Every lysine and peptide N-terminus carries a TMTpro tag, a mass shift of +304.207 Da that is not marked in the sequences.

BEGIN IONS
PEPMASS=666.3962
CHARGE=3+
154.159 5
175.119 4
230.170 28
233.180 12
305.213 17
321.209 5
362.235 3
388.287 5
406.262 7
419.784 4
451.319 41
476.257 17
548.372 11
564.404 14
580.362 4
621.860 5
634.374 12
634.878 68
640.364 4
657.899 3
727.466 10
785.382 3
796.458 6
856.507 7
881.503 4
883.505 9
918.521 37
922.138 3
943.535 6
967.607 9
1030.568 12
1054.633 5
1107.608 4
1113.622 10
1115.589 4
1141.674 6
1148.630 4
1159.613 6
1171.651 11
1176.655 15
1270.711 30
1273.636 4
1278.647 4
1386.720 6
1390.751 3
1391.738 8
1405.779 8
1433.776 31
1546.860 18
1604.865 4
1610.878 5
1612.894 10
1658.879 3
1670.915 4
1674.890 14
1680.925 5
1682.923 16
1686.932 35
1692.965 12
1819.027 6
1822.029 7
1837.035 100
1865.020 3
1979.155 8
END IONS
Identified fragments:
m/z 305.213: tag ion
m/z 406.262: b1
m/z 419.784: b2²⁺
m/z 451.319: y1
m/z 564.404: y2
m/z 727.466: y3
m/z 796.458: y8²⁺
m/z 856.507: y4
m/z 943.535: y5
m/z 967.607: b3
m/z 1030.568: y6
m/z 1054.633: b4
m/z 1141.674: b5
m/z 1159.613: y7
m/z 1270.711: b6
m/z 1405.779: a7
m/z 1433.776: b7
m/z 1546.860: b8
Proposed peptides: {"TKESSEYLK": "99%"}
Monoisotopic mass: 1996.1662 Da; Explained intensity: 30%; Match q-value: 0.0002; Source protein: Clustered mitochondria protein homolog (Cluh, Q5SW19); Position in protein: 1189-1197; Taxon: Mus musculus; Observed mass: 1996.167 Da; Order not fixed by the main ion series: none

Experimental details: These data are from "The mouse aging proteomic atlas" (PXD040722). Material from Mus musculus was analysed. Recorded for this sample: strain: C57BL/6J; genotype: wild type; mixed in run: ages 6, 15, 24 and 30 months. Protease for the digest: trypsin. What were the spectra measured on? Orbitrap Fusion Lumos.